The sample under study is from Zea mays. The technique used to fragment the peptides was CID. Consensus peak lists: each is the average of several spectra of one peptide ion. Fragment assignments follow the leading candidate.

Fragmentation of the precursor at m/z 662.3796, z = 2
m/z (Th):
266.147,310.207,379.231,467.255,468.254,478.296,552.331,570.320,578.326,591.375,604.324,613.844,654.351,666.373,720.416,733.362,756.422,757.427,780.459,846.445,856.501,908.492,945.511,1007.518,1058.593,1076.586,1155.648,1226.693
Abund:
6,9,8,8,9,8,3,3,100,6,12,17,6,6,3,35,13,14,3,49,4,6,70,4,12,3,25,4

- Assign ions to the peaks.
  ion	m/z
y10^2+	578.326
y8	945.511
y7	846.445
y6	733.362
y10	1155.648
y11^2+	613.844
y9	1058.593
y5	604.324
internal PIV	310.207
b5	478.296
b4	379.231
b6	591.375
internal PIVLEN	666.373
b3	266.147
y11	1226.693
internal PIVLE	552.331
b7	720.416
b10	1076.586

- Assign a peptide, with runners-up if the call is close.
  PAPIVLENLETK 0.99

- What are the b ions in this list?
  b3, b4, b5, b6, b7 and b10.

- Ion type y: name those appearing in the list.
  y5, y6, y7, y8, y9, y10 and y11.

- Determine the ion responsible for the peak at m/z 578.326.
  The signal at m/z 578.326 is annotated y10^2+: the last 10 residues (PIVLENLETK), charge 2+.